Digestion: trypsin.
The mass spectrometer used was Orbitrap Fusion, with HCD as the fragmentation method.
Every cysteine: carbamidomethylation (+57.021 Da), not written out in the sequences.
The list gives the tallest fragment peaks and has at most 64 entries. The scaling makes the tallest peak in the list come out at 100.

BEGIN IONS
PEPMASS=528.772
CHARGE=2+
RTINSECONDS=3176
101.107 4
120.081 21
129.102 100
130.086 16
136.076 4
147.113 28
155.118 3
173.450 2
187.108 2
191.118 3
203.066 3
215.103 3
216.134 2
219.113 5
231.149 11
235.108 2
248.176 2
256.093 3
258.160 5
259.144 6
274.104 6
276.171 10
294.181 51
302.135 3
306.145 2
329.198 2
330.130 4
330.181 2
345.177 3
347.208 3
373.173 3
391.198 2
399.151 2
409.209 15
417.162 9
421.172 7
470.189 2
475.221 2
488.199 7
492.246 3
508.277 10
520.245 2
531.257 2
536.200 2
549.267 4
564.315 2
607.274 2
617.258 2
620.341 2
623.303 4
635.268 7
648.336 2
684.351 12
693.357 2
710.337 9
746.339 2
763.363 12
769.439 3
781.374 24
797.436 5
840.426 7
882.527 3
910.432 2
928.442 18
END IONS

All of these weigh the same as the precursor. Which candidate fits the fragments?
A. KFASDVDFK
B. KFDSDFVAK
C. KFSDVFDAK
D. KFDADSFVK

A, namely KFASDVDFK.

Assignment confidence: 99%
Ions assigned: 101.107 a1; 120.081 imm(F); 129.102 y1-H2O; 130.086 y1-NH3; 147.113 y1; 187.108 DV-CO internal; 191.118 FA-CO internal; 203.066 SD internal; 215.103 DV internal; 219.113 FA internal; 248.176 a2; 256.093 ASD-H2O internal; 258.160 b2-H2O; 259.144 b2-NH3; 274.104 ASD internal; 276.171 b2; 294.181 y2; 302.135 SDV internal; 306.145 FAS internal; 329.198 b3-H2O; 330.130 DVD internal; 330.181 b3-NH3; 347.208 b3; 373.173 ASDV internal; 391.198 y3-H2O; 409.209 y3; 417.162 SDVD internal; 421.172 FASD internal; 508.277 y4; 531.257 b5-H2O; 549.267 b5; 620.341 a6; 623.303 y5; 648.336 b6; 710.337 y6; 746.339 b7-NH3; 763.363 b7; 781.374 y7; 910.432 b8; 928.442 y8